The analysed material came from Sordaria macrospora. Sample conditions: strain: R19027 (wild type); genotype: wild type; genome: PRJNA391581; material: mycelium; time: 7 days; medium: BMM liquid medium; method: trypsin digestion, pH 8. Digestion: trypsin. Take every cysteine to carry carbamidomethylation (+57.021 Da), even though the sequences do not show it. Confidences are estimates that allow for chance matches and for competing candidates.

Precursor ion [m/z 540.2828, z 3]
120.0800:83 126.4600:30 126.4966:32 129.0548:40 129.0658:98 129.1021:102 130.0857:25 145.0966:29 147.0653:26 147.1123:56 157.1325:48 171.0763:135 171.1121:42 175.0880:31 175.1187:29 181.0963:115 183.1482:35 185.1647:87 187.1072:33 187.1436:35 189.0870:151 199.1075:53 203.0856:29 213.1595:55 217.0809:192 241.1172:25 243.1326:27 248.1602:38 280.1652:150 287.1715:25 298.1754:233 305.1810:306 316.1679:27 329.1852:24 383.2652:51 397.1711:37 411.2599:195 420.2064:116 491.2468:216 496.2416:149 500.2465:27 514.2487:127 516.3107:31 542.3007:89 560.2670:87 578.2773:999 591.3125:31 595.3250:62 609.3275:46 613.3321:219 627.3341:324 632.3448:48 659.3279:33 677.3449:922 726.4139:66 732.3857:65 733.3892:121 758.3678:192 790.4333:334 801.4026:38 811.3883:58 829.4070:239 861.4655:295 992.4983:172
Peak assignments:
578.2773,y6
677.3449,y7
790.4333,y8
627.3341,b6
305.1810,y3
861.4655,y9
829.4070,b8
298.1754,int(PTV)
613.3321,int(PTVIMA)
491.2468,y5
411.2599,int(PTVI)
758.3678,b7
217.0809,b2
992.4983,y10
189.0870,a2
280.1652,int(PTV-H2O)
496.2416,b5-H2O
514.2487,b5
420.2064,y4
181.0963,int(PT-H2O)
129.1021,y1-H2O
542.3007,int(PTVIM)
560.2670,y6-H2O
185.1647,int(VI-CO)
811.3883,b8-H2O
147.1123,y1
213.1595,int(VI)
199.1075,int(PT)
609.3275,b6-H2O
171.1121,int(PT-CO)
248.1602,y2
397.1711,b4-H2O
187.1072,int(VS)
659.3279,y7-H2O
175.0880,int(MA-CO)
203.0856,int(MA)
316.1679,int(IMA)
130.0857,y1-NH3
287.1715,y3-H2O
Plausible peptides:
1) TDPTVIMAIVSADGTK (very strong)
Modifications: none | Molecular formula: C69H119N17O25S | Explained intensity: 84% | Bond coverage: 12 of 15 | Protein: NAD(+) diphosphatase (SMACR_06704, A0A8S8ZWD5) | Position in protein: 289-304 | Stretches of unproven order: T1-D2, P3-V5